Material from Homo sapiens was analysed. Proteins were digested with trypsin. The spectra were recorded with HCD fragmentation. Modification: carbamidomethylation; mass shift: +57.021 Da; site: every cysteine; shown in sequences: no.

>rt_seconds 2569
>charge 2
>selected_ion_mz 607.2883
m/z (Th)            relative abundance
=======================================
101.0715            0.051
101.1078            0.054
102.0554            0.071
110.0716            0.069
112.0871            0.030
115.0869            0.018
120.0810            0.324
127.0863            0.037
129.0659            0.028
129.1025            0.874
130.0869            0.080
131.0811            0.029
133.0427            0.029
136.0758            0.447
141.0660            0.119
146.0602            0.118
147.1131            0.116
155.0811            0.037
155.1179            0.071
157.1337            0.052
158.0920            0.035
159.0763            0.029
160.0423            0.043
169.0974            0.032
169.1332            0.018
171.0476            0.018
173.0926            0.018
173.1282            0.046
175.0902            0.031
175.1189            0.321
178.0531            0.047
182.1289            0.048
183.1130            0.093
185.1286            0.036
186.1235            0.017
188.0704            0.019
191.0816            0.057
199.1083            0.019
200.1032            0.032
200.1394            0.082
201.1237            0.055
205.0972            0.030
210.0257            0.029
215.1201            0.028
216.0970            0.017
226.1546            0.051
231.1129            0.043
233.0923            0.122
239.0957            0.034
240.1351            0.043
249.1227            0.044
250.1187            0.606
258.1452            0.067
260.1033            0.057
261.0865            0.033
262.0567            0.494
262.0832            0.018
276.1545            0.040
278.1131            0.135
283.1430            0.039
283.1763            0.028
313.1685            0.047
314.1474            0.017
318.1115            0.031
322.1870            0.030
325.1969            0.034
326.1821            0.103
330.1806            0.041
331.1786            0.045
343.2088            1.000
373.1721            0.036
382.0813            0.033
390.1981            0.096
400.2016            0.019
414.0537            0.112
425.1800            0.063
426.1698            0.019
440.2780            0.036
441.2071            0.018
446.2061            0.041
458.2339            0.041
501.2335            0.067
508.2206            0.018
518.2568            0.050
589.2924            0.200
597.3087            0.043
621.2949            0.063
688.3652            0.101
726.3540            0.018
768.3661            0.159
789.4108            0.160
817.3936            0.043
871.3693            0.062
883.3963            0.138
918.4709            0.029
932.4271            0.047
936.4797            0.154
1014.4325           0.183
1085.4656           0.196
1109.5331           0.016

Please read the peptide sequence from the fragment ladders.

Precursor (2+) at m/z 607.2883: neutral mass 1212.562 Da.

The y ions, taken from the C-terminus, build up from water plus a proton (19.018):
y1 175.1189: +156.1011 = R
y3 343.2088: +168.0899 = a gap that fits A + P (order open)
y4 458.2339: +115.0251 = D
y5 621.2949: +163.0610 = Y
y6 768.3661: +147.0712 = F
y7 883.3963: +115.0302 = D
y8 1014.4325: +131.0362 = M
y9 1085.4656: +71.0331 = A
From: last y ion; to: whole peptide (MH+); difference: 128.10 = K

b ladder as read from the N-terminus, with a proton (1.007) as the base:
b2 200.1394: +199.1321 = a gap that fits A + K (order open)
b3 331.1786: +131.0392 = M
b4 446.2061: +115.0275 = D
b ion 871.3693: +425.1632 = a gap, left open
The whole peptide (MH+ - H2O) lies 324.19 above the last b ion, matching a gap, left open

That gives KAMDFYD{168.0899}R; these steps do not settle the rest.

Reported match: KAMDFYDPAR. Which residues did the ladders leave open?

168.0899 = PA (calculated 168.090)
The peptide's calculated mass is 1212.560 Da.

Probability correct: 99%
Peak assignments:
mz,ion
101.1078,a(1)
112.0871,imm. R-NH3
120.0810,imm. F
136.0758,imm. Y
158.0920,y(1)-NH3
175.1189,y(1)
182.1289,b(2)-H2O
183.1130,b(2)-NH3
200.1394,b(2)
313.1685,b(3)-H2O
318.1115,internal AMD
325.1969,y(3)-H2O
326.1821,y(3)-NH3
331.1786,b(3)
343.2088,y(3)
441.2071,y(4)-NH3
446.2061,b(4)
458.2339,y(4)
621.2949,y(5)
768.3661,y(6)
871.3693,b(7)
883.3963,y(7)
1014.4325,y(8)
1085.4656,y(9)
Probable second peptide in the scan: NYFTVAQNEK, charge 2, m/z 607.30; its peaks: y(1) 147.1131, y(2) 276.1545, b(2) 278.1131, y(3) 390.1981, b(3) 425.1800, y(4) 518.2568, y(5) 589.2924, y(6) 688.3652, y(7) 789.4108, y(8) 936.4797